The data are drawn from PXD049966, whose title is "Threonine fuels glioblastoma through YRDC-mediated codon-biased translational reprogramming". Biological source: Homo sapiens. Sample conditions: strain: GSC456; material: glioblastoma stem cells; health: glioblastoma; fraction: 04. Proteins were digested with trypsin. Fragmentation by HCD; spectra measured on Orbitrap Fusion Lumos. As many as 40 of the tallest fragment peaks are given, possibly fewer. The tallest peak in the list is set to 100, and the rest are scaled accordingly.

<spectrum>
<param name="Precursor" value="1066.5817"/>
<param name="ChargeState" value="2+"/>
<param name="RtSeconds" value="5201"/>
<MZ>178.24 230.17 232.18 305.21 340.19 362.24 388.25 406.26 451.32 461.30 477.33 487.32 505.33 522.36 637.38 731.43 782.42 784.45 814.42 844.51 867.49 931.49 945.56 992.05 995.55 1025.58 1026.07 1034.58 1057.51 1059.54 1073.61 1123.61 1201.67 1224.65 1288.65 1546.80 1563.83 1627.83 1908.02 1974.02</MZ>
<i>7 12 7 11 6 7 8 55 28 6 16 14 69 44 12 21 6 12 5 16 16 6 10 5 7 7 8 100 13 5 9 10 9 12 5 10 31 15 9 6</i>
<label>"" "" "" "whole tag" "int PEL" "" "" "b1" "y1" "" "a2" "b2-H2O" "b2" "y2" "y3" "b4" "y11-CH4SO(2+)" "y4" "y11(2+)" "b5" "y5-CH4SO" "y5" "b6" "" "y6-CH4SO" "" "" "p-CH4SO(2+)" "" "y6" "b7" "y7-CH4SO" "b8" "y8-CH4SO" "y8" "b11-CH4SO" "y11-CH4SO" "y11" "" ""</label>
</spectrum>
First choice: (+304.21)-TVPELTQQM(+15.99)FDAK(+304.21) (99%)
Modified residues: a TMTpro tag on the N-terminus, oxidation on M9 and a TMTpro tag on K13 | Molecular formula: C82[13C]14H156N18[15N]4O29S | Precursor error: +0.4 ppm | Share of listed intensity explained: 85% | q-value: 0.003 | Precursor neutral mass: 2131.149 Da